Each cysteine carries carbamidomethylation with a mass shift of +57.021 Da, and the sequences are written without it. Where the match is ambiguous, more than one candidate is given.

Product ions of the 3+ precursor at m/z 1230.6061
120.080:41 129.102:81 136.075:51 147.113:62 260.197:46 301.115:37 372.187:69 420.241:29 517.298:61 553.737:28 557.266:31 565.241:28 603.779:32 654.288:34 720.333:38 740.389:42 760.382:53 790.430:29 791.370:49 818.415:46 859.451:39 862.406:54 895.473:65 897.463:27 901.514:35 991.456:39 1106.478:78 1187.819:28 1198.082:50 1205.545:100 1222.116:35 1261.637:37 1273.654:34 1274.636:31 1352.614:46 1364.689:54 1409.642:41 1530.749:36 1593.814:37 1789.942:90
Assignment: KGADGQYAAEDVFGTYNLPVGGHLEQIVQDGAEIK
Assignment confidence: 99%
PTMs: none | Molecular formula: C163H249N43O55 | Monoisotopic mass: 3688.8009 Da | From protein: DNA-directed RNA polymerase subunit beta' (rpoC, A0A2G9IHY2) | Observed mass: 3688.796 Da | Order not fixed by the main ion series: K1-D4, G5-Q6, T15-L18, P19-V20, H23-I27, Q29-D30, G31-E33
Peak identities: 147.113 -> y1 | 260.197 -> y2 | 517.298 -> y5 | 760.382 -> y7 | 859.451 -> y8 | 740.389 -> y13(2+) | 1593.814 -> y15 | 1789.942 -> y17 | 895.473 -> y17(2+) | 372.187 -> b4 | 557.266 -> b6 | 720.333 -> b7 | 791.370 -> b8 | 862.406 -> b9 | 991.456 -> b10 | 1106.478 -> b11 | 553.737 -> b11(2+) | 1205.545 -> b12 | 1352.614 -> b13 | 1409.642 -> b14 | 129.102 -> y1-18 | 120.080 -> b3-18(2+) | 301.115 -> int. DGQ | 136.075 -> imm Y

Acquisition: Species of origin: Prevotella intermedia ATCC 25611 = DSM 20706. Conditions of this sample: strain: ATCC 25611; medium: brain-heart infusion and tryptic soy broth with hemin, vitamin K and cysteine; time: 24 h growth. Protease: trypsin. What were the spectra measured on? Orbitrap Fusion Lumos.